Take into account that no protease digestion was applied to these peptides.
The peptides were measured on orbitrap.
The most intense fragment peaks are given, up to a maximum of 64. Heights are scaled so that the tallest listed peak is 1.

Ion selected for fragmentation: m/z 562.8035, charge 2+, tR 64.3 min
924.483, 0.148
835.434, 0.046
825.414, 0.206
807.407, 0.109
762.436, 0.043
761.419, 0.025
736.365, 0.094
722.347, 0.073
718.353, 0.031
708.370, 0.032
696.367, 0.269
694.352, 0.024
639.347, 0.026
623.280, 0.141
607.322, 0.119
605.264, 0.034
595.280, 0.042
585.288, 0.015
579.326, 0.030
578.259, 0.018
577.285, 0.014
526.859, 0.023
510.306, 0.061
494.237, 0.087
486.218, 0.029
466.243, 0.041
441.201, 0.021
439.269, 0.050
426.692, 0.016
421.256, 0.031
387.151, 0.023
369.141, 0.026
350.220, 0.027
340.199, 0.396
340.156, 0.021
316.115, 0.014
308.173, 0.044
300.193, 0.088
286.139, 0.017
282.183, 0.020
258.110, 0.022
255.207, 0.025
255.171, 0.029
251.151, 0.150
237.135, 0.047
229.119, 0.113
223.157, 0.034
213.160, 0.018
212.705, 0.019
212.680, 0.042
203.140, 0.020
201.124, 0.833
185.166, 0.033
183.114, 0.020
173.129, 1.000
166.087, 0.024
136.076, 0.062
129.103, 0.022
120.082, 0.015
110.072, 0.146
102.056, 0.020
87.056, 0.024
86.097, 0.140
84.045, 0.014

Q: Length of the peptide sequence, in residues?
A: Residues: 11.

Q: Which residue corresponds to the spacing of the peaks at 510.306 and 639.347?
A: Here the gap is 129.041, a match for glutamate (E) with its residue mass of 129.043.

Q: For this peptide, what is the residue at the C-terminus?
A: Alanine (A).

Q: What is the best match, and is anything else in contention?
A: SLVEGEAVHLA - almost certain

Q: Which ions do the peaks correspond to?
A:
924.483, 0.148 y9
835.434, 0.046 none
825.414, 0.206 y8
807.407, 0.109 y8-H2O
762.436, 0.043 none
761.419, 0.025 none
736.365, 0.094 none
722.347, 0.073 none
718.353, 0.031 none
708.370, 0.032 none
696.367, 0.269 y7
694.352, 0.024 none
639.347, 0.026 y6
623.280, 0.141 none
607.322, 0.119 none
605.264, 0.034 none
595.280, 0.042 none
585.288, 0.015 none
579.326, 0.030 none
578.259, 0.018 none
577.285, 0.014 none
526.859, 0.023 none
510.306, 0.061 y5
494.237, 0.087 none
486.218, 0.029 none
466.243, 0.041 none
441.201, 0.021 none
439.269, 0.050 y4
426.692, 0.016 none
421.256, 0.031 y4-H2O
387.151, 0.023 int(EGEA)
369.141, 0.026 none
350.220, 0.027 int(VHL)
340.199, 0.396 y3
340.156, 0.021 none
316.115, 0.014 int(EGE)
308.173, 0.044 int(AVH)
300.193, 0.088 b3
286.139, 0.017 int(VEG)
282.183, 0.020 b3-H2O
258.110, 0.022 int(GEA)
255.207, 0.025 none
255.171, 0.029 none
251.151, 0.150 int(HL)
237.135, 0.047 int(VH)
229.119, 0.113 int(VE)
223.157, 0.034 int(HL-CO)
213.160, 0.018 int(LV)
212.705, 0.019 none
212.680, 0.042 none
203.140, 0.020 y2
201.124, 0.833 b2
185.166, 0.033 int(LV-CO)
183.114, 0.020 b2-H2O
173.129, 1.000 a2
166.087, 0.024 none
136.076, 0.062 none
129.103, 0.022 none
120.082, 0.015 none
110.072, 0.146 immonium H
102.056, 0.020 immonium E
87.056, 0.024 none
86.097, 0.140 immonium L/I
84.045, 0.014 immonium E-H2O

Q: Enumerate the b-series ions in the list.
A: b2 and b3.

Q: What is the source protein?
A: Transcription factor AP-2-epsilon (TFAP2E, Q6VUC0), residues 298 to 308 (not unique: other genes encoding it, 3).